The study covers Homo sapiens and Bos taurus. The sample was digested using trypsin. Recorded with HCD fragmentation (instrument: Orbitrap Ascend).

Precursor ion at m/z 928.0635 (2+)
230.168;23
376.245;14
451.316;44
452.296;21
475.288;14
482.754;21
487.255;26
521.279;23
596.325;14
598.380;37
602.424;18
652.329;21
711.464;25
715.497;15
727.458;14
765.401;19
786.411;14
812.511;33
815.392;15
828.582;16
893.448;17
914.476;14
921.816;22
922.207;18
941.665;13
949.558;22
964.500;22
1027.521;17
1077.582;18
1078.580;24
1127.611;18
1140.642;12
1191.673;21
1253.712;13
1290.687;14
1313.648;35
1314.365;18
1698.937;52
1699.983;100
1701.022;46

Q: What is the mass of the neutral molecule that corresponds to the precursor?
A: Subtract 1.00728 from the m/z and multiply the result by 2: 1854.112 Da.

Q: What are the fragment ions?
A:
y4+	487.255
y8+	815.392
y9+ +V	914.476
y11+ +LL	1140.642
y12+ +L	1253.712
b1+ +(tmtpro)-A	376.245
b3+ +LL	602.424
b4+ +L	715.497
b5+ +L	828.582
b6+ +L	941.665

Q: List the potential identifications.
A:
1. (tmtpro)-ALLLLLVGGVDQSPR (99%)

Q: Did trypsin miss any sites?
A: Missed sites: 0.

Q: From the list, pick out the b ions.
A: b1, b3, b4, b5 and b6.